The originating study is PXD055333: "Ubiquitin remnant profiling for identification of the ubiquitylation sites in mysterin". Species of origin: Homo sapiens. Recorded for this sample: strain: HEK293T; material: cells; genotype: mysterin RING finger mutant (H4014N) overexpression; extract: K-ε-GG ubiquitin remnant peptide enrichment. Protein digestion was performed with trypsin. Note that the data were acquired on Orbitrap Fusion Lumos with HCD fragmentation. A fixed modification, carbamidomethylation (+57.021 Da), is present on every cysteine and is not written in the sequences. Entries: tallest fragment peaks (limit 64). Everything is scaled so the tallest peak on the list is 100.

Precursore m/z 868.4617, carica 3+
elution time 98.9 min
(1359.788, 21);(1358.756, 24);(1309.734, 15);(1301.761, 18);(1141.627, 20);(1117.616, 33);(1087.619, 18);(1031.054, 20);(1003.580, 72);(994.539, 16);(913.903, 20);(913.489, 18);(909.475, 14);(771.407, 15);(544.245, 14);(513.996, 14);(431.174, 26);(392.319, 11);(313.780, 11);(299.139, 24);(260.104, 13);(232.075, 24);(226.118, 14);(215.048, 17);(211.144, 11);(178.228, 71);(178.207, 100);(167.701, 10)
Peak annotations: 232.075 [b2]; 260.104 [internal GAM]; 431.174 [b4]; 544.245 [b5]; 1003.580 [y9]; 1117.616 [y10]; 1301.761 [y12]; 1358.756 [y13]
Possible sequences:
1) ACQALGAMLSK[+114.0429]GALNPADITVLFK | probable
Calculated monoisotopic mass: 2602.3611 Da; Explained intensity: 33%; Cleavages seen: 7 of 23; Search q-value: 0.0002; Protein match: Negative elongation factor C/D (NELFCD, Q8IXH7); Location: 292-315